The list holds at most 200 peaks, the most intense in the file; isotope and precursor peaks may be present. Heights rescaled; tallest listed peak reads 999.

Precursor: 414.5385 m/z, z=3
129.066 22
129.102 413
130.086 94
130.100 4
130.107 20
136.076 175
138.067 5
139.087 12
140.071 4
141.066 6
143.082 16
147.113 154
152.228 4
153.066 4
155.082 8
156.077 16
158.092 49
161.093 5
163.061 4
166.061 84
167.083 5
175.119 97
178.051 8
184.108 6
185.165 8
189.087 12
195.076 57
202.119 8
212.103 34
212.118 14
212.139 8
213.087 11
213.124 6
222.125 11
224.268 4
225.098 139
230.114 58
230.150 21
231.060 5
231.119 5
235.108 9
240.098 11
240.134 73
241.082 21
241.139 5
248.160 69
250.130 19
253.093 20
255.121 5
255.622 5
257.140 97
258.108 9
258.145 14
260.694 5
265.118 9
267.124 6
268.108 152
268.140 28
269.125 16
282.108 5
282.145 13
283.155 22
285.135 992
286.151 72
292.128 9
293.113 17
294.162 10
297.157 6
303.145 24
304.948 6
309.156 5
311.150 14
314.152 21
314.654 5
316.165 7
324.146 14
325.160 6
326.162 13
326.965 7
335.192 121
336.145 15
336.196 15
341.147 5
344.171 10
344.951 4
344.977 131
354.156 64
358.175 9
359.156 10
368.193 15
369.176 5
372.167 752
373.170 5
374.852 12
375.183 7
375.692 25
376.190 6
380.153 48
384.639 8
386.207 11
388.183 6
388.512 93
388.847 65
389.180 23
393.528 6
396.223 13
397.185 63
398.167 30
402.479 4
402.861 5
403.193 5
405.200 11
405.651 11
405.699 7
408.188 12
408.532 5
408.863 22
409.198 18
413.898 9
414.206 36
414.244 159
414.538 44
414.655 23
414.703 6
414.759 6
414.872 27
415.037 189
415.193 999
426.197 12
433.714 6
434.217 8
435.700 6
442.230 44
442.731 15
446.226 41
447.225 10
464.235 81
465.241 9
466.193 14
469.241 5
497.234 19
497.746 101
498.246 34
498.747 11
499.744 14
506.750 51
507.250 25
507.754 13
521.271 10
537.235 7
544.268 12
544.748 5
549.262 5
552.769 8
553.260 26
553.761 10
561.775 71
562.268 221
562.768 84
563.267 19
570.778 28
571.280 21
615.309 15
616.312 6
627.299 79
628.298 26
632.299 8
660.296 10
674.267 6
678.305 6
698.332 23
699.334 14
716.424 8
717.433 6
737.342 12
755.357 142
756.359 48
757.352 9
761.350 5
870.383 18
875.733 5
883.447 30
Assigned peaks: 147.113 -> y(1) | 248.160 -> y(2) | 335.192 -> y(3) | 464.235 -> y(4) | 627.299 -> y(5) | 314.152 -> y(5)++ | 698.332 -> y(6) | 755.357 -> y(7) | 883.447 -> y(8) | 442.230 -> y(8)++ | 506.750 -> y(9)++ | 570.778 -> y(10)++ | 230.114 -> b(2) | 359.156 -> b(3) | 544.268 -> b(5) | 615.309 -> b(6) | 129.102 -> y(1)-H2O | 130.086 -> y(1)-NH3 | 230.150 -> y(2)-H2O | 446.226 -> y(4)-H2O | 737.342 -> y(7)-H2O | 369.176 -> y(7)-H2O++ | 433.714 -> y(8)-NH3++ | 497.746 -> y(9)-H2O++ | 561.775 -> y(10)-H2O++ | 562.268 -> y(10)-NH3++ | 212.103 -> b(2)-H2O | 213.087 -> b(2)-NH3 | 341.147 -> b(3)-H2O | 469.241 -> b(4)-H2O | 761.350 -> b(7)-NH3 | 202.119 -> a(2) | 408.532 -> p-H2O+++ | 408.863 -> p-NH3+++ | 414.538 -> p+++ | 292.128 -> int(GAY) | 368.193 -> int(QEK-H2O) | 386.207 -> int(QEK) | 136.076 -> immonium Y | 130.107 -> y(1)-H2O 13C | 231.119 -> b(2) 13C | 314.654 -> y(5)++ 13C | 336.196 -> y(3) 13C | 409.198 -> p-NH3+++ 13C | 442.731 -> y(8)++ 13C | 465.241 -> y(4) 13C | 498.246 -> y(9)-H2O++ 13C | 498.747 -> y(9)-H2O++ 13C2 | 507.250 -> y(9)++ 13C | 507.754 -> y(9)++ 13C2 | 562.768 -> y(10)-NH3++ 13C | 563.267 -> y(10)-NH3++ 13C2 | 571.280 -> y(10)++ 13C | 616.312 -> b(6) 13C | 628.298 -> y(5) 13C | 699.334 -> y(6) 13C | 756.359 -> y(7) 13C
Suggested sequence: TQEKGAYESTK 0.99
Modified residues: none
Theoretical neutral mass: 1240.5935 Da
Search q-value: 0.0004
Taxon: Homo sapiens
Precursor neutral mass: 1240.594 Da

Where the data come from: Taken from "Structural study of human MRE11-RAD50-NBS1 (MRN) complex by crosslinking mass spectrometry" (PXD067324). Derived from Homo sapiens. Sample conditions: material: purified recombinant MRN complex with ATM and DNA; strain: Expi293F (expression host); treatment: BS3 crosslinking with 80 bp dsDNA, ATP and ATM; extract: in-gel trypsin digest. Cleavage enzyme: trypsin. Source instrument: Orbitrap Exploris 480. Multiply charged fragments may be listed at their singly charged m/z, since the data were charge-deconvoluted.